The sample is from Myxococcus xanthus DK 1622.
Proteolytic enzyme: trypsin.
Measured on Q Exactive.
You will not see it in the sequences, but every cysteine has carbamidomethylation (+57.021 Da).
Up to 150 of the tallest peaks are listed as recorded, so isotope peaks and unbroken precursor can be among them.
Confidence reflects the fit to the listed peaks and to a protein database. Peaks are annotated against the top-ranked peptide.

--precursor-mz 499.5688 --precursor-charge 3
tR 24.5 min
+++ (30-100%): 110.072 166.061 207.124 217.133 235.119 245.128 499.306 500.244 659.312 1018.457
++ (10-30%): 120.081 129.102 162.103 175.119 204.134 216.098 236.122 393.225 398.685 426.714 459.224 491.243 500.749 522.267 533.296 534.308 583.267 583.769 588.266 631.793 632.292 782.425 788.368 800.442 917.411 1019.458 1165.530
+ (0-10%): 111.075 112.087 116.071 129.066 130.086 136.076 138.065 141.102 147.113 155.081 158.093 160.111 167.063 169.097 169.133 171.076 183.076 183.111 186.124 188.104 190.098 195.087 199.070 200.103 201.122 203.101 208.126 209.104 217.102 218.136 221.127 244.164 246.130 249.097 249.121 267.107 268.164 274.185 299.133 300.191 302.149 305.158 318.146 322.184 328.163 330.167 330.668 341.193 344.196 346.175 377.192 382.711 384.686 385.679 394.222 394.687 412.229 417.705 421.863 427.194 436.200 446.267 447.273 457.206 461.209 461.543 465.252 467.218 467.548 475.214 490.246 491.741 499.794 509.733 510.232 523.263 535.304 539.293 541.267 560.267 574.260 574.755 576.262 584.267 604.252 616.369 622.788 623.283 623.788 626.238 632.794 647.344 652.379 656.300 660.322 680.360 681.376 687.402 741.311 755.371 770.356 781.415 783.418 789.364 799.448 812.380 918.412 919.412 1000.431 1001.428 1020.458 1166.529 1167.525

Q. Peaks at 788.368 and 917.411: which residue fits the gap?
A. The residue mass of glutamate (E) is 129.043, which matches the gap of 129.043.

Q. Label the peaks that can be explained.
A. immonium H = 110.072 | immonium H isotope = 111.075 | immonium R-NH3 = 112.087 | immonium F = 120.081 | y(1)-NH3 = 158.093 | y(1) = 175.119 | a(2) = 207.124 | a(2) isotope = 208.126 | internal-PF-CO = 217.133 | internal-PF-CO isotope = 218.136 | internal-FT-CO = 221.127 | b(2) = 235.119 | b(2) isotope = 236.122 | internal-PF = 245.128 | internal-PF isotope = 246.130 | internal-EH-H2O = 249.097 | internal-FT = 249.121 | internal-EH = 267.107 | y(2)-NH3 = 305.158 | y(2) = 322.184 | internal-PFT-H2O = 328.163 | y(5)^2+ = 330.167 | y(5)^2+ isotope = 330.668 | internal-PFT = 346.175 | y(6)-H2O^2+ = 385.679 | y(3) = 393.225 | y(6)^2+ = 394.687 | y(11)^3+ = 467.218 | y(11)^3+ isotope = 467.548 | y(8)^2+ = 509.733 | y(8)^2+ isotope = 510.232 | y(4) = 522.267 | y(9)-H2O^2+ = 574.260 | y(9)-NH3^2+ = 574.755 | y(9)^2+ = 583.267 | y(9)^2+ isotope = 583.769 | y(9)^2+ 2nd isotope = 584.267 | y(10)-H2O^2+ = 622.788 | y(10)^2+ = 631.793 | y(10)^2+ isotope = 632.292 | y(10)^2+ 2nd isotope = 632.794 | y(6)-H2O = 770.356 | y(6) = 788.368 | y(7) = 917.411 | y(7) isotope = 918.412 | y(7) 2nd isotope = 919.412 | y(8) = 1018.457 | y(8) isotope = 1019.458 | y(8) 2nd isotope = 1020.458 | y(9) = 1165.530 | y(9) isotope = 1166.529 | y(9) 2nd isotope = 1167.525

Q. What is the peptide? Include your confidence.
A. PHPFTEEHEAFR - 99%